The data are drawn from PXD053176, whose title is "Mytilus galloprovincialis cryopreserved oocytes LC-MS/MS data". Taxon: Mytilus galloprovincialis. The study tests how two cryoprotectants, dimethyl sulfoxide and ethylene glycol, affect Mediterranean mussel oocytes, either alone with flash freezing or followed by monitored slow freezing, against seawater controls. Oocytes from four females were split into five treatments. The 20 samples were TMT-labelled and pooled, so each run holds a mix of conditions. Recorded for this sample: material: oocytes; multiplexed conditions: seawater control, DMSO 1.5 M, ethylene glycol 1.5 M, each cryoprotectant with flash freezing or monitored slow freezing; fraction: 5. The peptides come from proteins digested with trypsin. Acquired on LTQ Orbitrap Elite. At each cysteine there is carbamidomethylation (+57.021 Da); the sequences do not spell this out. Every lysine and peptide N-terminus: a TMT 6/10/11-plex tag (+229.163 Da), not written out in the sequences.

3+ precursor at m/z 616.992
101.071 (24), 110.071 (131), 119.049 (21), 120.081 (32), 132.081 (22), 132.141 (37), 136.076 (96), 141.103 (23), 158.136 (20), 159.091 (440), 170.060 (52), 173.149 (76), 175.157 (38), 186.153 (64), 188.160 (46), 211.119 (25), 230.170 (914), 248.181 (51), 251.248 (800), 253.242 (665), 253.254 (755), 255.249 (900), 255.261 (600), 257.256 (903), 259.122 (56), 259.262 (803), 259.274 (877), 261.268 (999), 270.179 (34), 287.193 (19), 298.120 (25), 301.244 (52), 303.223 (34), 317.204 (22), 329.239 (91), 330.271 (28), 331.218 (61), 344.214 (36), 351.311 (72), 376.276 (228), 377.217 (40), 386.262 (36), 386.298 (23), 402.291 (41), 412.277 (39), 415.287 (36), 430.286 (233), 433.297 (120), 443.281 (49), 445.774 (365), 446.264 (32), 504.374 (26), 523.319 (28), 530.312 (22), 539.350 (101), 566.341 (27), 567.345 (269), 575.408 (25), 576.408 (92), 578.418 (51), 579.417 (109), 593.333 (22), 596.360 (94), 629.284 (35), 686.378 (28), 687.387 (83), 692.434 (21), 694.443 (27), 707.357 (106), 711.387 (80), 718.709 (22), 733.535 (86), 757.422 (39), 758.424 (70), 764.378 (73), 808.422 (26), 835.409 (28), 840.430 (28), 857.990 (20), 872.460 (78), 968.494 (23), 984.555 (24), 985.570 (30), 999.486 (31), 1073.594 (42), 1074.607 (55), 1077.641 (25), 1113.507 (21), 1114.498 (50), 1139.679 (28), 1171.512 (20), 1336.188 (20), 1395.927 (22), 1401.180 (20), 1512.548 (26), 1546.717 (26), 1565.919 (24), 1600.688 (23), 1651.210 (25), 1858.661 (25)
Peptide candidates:
1. VTHWQQEDYGK (prob. 99%)
PTMs: only the fixed ones | Calculated mass: 1847.9572 Da | Protein: Actin-modulator (MGAL_10B052904, A0A8B6HHG6)
Interpreted peaks: 101.071 immonium Q, 110.071 immonium H, 136.076 immonium Y, 159.091 immonium W, 230.170 whole tag, 301.244 a1, 329.239 b1, 376.276 y1, 377.217 b4++, 402.291 a2, 412.277 b2-H2O, 415.287 y2-H2O, 430.286 b2, 433.297 y2, 539.350 a3, 567.345 b3, 596.360 y3, 711.387 y4, 840.430 y5, 968.494 y6